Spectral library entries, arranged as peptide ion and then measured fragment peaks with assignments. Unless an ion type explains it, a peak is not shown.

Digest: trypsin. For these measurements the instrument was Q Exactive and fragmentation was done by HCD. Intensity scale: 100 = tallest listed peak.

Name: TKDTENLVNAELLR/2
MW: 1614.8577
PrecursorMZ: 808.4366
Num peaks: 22
175.119 33 y1
212.139 15 b2-H2O
230.150 85 b2
345.177 30 b3
401.288 20 y3
530.332 12 y4
575.273 22 b5
601.367 17 y5
689.310 100 b6
715.409 62 y6
757.913 22 y13^2+
785.371 12 b7-NH3
799.436 28 parent-H2O^2+
799.931 50 parent-NH3^2+
802.392 17 b7
814.478 73 y7
901.462 16 b8
927.559 29 y8
1041.601 61 y9
1170.649 27 y10
1271.696 39 y11
1386.723 88 y12
Reliability: 99%